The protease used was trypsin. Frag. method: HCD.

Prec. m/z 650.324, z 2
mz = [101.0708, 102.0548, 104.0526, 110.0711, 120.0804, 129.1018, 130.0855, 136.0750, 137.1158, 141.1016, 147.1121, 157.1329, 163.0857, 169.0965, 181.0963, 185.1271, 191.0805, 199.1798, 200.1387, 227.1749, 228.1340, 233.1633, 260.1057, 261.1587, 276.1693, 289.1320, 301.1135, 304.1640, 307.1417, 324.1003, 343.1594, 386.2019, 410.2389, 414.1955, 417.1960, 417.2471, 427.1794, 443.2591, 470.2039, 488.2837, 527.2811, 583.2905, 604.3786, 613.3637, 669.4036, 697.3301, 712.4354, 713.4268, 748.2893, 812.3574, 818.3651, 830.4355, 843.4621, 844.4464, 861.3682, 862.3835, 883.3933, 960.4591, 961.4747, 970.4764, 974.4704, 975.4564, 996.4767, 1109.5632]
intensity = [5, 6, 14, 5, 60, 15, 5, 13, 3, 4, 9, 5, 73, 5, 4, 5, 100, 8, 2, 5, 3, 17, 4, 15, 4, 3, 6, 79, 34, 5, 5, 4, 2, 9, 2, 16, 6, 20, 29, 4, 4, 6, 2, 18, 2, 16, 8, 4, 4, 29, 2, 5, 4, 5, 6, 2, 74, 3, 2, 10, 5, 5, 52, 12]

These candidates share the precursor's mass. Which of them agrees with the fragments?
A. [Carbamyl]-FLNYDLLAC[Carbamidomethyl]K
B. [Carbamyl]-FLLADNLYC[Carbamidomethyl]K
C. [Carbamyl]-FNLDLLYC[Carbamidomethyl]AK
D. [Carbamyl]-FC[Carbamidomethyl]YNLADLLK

[Carbamyl]-FLLADNLYC[Carbamidomethyl]K (B). Tally of matched b and y ions: 6 for A, 14 for B, 3 for C and 3 for D.

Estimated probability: 0.99
Marked peaks: y1 (147.1121); y2 (307.1417); y3 (470.2039); y4 (583.2905); y5 (697.3301); y6 (812.3574); y7 (883.3933); y8 (996.4767); y9 (1109.5632); b1 (191.0805); b2 (304.1640); b3 (417.2471); b4 (488.2837); b7 (830.4355); y1-H2O (129.1018); y1-NH3 (130.0855); y2-H2O (289.1320); a1 (163.0857); a2 (276.1693); int(LA-CO) (157.1329); int(LA) (185.1271); int(LL-CO) (199.1798); int(NL-CO) (200.1387); int(LL) (227.1749); int(NL) (228.1340); int(ADN) (301.1135); int(YC[Carbamidomethyl]) (324.1003); int(DNL) (343.1594); int(LADN) (414.1955); Imm-F (120.0804); Imm-Y (136.0750)